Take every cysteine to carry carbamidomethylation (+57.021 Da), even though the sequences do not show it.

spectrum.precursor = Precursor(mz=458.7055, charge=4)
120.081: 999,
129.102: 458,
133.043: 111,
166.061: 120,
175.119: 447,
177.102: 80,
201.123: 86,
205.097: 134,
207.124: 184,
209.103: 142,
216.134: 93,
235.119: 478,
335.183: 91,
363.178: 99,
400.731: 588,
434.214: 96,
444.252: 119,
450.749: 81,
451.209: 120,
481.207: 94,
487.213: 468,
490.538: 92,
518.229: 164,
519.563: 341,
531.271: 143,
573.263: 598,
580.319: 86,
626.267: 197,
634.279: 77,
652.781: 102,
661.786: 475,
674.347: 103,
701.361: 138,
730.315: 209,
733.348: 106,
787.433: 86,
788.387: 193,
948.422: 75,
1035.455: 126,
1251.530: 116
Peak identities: {"120.081": "F immonium", "573.263": "y5", "235.119": "PH internal", "661.786": "y12^2", "487.213": "y13^3", "175.119": "y1", "519.563": "y14^3", "730.315": "y13^2", "626.267": "y11^2", "788.387": "y7", "207.124": "PH-CO internal", "518.229": "y9^2", "209.103": "HA internal", "701.361": "y6", "205.097": "b2", "1035.455": "y9", "1251.530": "y11", "133.043": "C(cam) immonium", "652.781": "y12-H2O^2", "363.178": "GAPH internal", "216.134": "SK internal", "177.102": "a2", "948.422": "y8"}
Leading candidate: FGAPHASESCSKN[+0.9840]GPER (0.99)
Modified residues: deamidation on N13; Formula: C75H114N24O28S; Monoisotopic mass: 1830.7955 Da; Precursor error: -1.4 ppm; Intensity explained: 70%; From protein: Serine/threonine-protein phosphatase 6 regulatory subunit 2 (PPP6R2, O75170); Species: Homo sapiens; Neutral mass: 1830.793 Da; Residues whose order the peaks leave open: F1-G2, S7-E8, N13-E16

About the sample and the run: Organism(s): Homo sapiens. The sample: clinical group: histologically normal; time: adult; material: CD4+ T cells; extract: basic reversed-phase peptide fractionation; method: basic reversed-phase fractionation, LTQ Orbitrap Elite; fraction: 24. The protease used was trypsin. The fragments were produced by HCD.